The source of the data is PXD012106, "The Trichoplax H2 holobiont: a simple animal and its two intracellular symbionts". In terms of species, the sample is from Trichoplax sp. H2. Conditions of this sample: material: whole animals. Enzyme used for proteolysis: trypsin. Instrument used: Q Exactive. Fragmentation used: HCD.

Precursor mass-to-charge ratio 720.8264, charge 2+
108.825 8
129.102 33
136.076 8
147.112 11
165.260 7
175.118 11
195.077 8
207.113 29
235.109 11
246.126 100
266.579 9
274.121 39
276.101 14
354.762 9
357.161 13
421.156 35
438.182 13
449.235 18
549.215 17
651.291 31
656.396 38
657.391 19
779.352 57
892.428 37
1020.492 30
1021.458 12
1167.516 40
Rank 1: C(cam)LM(ox)QIQSDSGSAK (confidence 99%)
Formula: C56H97N17O23S2; Calculated monoisotopic mass: 1439.6385 Da; Share of listed intensity explained: 72%; Backbone bonds with an ion: 7 of 12
Annotated peaks:
a2: 246.13
y8: 779.35
y11: 1167.52
b2: 274.12
y9: 892.43
b3: 421.16
y1-H2O: 129.10
y7: 651.29
y10: 1020.49
y5: 449.24
b4: 549.22
int M(ox)Q: 276.10
b3-CH4SO: 357.16
y1: 147.11